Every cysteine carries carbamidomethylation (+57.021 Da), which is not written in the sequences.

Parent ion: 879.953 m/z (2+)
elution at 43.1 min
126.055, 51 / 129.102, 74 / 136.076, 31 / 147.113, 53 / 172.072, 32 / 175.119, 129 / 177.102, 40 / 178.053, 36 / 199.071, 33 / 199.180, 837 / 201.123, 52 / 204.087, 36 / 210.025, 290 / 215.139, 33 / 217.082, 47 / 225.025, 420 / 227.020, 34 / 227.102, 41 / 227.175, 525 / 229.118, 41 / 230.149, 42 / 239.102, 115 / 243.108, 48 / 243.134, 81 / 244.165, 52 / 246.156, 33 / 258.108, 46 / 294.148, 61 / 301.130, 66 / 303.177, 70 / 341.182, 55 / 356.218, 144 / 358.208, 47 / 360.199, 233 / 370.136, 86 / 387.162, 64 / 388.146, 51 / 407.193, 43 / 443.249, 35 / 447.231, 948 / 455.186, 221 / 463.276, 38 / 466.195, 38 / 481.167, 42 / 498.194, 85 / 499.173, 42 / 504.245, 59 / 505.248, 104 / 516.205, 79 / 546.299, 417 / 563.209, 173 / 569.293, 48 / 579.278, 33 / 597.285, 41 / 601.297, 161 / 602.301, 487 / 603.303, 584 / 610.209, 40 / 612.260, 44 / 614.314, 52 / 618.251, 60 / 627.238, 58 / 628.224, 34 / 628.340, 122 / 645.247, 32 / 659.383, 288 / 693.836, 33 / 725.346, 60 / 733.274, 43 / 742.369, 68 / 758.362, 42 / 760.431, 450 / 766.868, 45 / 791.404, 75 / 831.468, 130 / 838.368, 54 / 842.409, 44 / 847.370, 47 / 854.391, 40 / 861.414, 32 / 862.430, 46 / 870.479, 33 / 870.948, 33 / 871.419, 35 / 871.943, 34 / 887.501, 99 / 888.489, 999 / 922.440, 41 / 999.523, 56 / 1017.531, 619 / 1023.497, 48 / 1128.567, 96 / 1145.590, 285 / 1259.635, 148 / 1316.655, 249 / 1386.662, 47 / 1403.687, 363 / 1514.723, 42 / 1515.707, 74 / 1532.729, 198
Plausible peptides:
1) LIESGNQEGATLVSGGAR	99%
Mods: none
Molecular formula: C72H123N23O28
Calculated mass: 1757.8908 Da
Matched intensity: 63%
Bonds covered: 16 of 17
Precursor neutral mass: 1757.891 Da
Termini: one end was not made by the enzyme
Annotated peaks: 888.489 = y(10), 447.231 = y(5), 199.180 = a(2), 1017.531 = y(11), 227.175 = b(2), 760.431 = y(8), 546.299 = y(6), 1403.687 = y(15), 659.383 = y(7), 1145.590 = y(12), 1316.655 = y(14), 360.199 = y(4), 1532.729 = y(16), 1259.635 = y(13), 356.218 = b(3), 831.468 = y(9), 175.119 = y(1), 1128.567 = y(12)-NH3, 243.134 = IE internal, 1515.707 = y(16)-NH3, 303.177 = y(3), 742.369 = b(7), 387.162 = SGNQ internal, 725.346 = b(7)-NH3, 999.523 = y(11)-H2O, 614.314 = b(6), 388.146 = ESGN internal, 243.108 = NQ internal, 217.082 = ES internal, 1386.662 = y(15)-NH3, 258.108 = QE internal, 766.868 = y(16)++, 758.362 = y(16)-NH3++, 1514.723 = y(16)-H2O, 597.285 = b(6)-NH3, 854.391 = b(8)-NH3, 871.419 = b(8), 443.249 = b(4), 693.836 = y(15)-NH3++, 215.139 = TL internal, 246.156 = y(2), 870.479 = y(10)-H2O, 870.948 = precursor-H2O++, 199.071 = ES-H2O internal, 172.072 = GN internal

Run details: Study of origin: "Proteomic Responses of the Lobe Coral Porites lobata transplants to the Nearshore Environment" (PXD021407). The specimen is from Porites lobata. The sample: material: coral fragment; extract: host S9 post-mitochondrial protein fraction, tryptic digest. Proteins were subjected to digestion with trypsin. The mass spectrometer used was Q Exactive, with HCD as the fragmentation method.